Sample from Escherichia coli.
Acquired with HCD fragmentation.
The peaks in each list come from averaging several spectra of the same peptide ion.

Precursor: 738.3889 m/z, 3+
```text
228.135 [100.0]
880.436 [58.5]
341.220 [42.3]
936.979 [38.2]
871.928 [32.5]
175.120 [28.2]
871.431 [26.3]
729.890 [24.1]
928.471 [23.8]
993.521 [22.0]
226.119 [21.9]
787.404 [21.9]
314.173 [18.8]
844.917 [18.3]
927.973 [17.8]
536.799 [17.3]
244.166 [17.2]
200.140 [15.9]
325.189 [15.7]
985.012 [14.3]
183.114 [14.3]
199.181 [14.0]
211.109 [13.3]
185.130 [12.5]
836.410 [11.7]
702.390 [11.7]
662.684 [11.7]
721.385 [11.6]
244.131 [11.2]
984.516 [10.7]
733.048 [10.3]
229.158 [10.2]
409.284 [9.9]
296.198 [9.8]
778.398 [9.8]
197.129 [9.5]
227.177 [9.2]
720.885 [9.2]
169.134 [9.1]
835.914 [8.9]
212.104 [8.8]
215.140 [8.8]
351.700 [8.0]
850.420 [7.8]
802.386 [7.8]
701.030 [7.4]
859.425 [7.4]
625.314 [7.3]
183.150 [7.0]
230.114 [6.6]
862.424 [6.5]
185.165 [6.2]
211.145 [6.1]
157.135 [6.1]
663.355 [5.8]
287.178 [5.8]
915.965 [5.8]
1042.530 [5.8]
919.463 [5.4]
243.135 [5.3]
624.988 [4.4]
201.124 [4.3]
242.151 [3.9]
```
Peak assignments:
* 157.135 = int. LA-CO
* 175.120 = y1
* 183.114 = int. SL-H2O
* 185.130 = int. LA
* 199.181 = int. LL-CO
* 200.140 = a2
* 201.124 = int. SL
* 211.109 = b2-NH3
* 215.140 = int. EI-CO
* 227.177 = int. LL
* 228.135 = b2
* 243.135 = int. EI
* 287.178 = y4++
* 341.220 = b3
* 351.700 = y5++
* 536.799 = y8++
* 624.988 = y16+++
* 625.314 = y16+++ iso1
* 662.684 = y17+++
* 702.390 = y5
* 720.885 = y12-H2O++
* 721.385 = y12-H2O++ iso1
* 729.890 = y12++
* 778.398 = y13-H2O++
* 787.404 = y13++
* 835.914 = y14-H2O++
* 836.410 = y14-NH3++
* 844.917 = y14++
* 871.431 = y15-H2O++
* 871.928 = y15-NH3++
* 880.436 = y15++
* 927.973 = y16-H2O++
* 928.471 = y16-NH3++
* 936.979 = y16++
* 984.516 = y17-H2O++
* 985.012 = y17-NH3++
* 993.521 = y17++
Match: LNLLADDSLADRVDEIRER
Confidence: 99%
PTMs: none
Molecular formula: C92H157N29O34
Calculated monoisotopic mass: 2212.1448 Da
Protein match: Chromosome partition protein MukB (mukB, P22523)
Residues: 883-901
Taxon: Escherichia coli
Order taken from the database: L1-N2, S8-D11, R12-D14, I16-E18